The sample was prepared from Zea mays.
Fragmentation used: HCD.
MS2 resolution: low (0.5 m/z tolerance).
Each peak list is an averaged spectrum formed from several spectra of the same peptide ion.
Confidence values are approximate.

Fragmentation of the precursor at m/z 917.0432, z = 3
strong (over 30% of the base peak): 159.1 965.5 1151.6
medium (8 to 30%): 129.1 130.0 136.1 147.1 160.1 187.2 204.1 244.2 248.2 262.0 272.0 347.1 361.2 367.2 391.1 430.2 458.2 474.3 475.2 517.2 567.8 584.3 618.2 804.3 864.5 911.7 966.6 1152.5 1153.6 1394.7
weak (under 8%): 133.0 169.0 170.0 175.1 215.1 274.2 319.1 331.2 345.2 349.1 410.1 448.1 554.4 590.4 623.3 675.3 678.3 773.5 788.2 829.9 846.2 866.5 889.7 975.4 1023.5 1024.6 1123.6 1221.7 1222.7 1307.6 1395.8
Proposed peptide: QC[+57.0215]WC[+57.0215]GEC[+57.0215]TSWSGVWTC[+57.0215]DDLLTK
Match confidence: very likely
Lower-ranked matches: n/a
Monoisotopic mass: 2748.1077 Da
Bond coverage: 11 of 21
Marked peaks:
159.1 imm(W)
1151.6 y9
965.5 y8
130.0 y1-NH3
1152.5 y9 13C
248.2 y2
458.2 b3-NH3
475.2 b3
864.5 y7
272.0 b2-NH3
966.6 y8 13C
618.2 b4-NH3
129.1 y1-H2O
474.3 y4
804.3 b6-NH3
361.2 y3
1394.7 y12
147.1 y1
1307.6 y11
675.3 b5-NH3
1023.5 b16 2+
1395.8 y12 13C
678.3 b10 2+